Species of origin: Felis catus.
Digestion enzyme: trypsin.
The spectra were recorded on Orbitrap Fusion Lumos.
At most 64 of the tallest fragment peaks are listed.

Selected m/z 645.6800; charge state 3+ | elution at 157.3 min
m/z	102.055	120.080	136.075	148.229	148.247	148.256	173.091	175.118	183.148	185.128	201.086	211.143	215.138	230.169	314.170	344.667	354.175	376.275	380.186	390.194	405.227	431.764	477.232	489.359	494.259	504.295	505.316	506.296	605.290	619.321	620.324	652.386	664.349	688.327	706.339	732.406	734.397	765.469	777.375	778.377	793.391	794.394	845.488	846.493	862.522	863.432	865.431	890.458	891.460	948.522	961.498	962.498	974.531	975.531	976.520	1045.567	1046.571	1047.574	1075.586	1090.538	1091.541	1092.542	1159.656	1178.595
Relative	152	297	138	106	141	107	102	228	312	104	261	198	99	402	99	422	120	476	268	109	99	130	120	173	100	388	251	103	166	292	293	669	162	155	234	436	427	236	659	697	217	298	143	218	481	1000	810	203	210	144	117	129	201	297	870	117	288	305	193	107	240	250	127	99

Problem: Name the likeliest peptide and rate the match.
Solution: (+229.16)-SC(+57.02)QTALAEILDVMVR
Match probability: 99%

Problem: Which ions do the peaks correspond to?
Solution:
immonium E 102.06
y1 175.12
intact tag 230.17
internal LAE 314.17
y3 405.23
b2 477.23
y4 504.30
b3 605.29
y5 619.32
b4-H2O 688.33
b4 706.34
y6 732.41
b5 777.38
y7 845.49
b6 890.46
b6 isotope 891.46
b7 961.50
b7 isotope 962.50
y8 974.53
y9 1045.57
b8 1090.54

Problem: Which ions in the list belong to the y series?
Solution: y1, y3, y4, y5, y6, y7, y8 and y9.

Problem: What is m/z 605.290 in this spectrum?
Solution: m/z 605.290 is assigned as b3, that is, the first 3 residues (SCQ), charge 1+.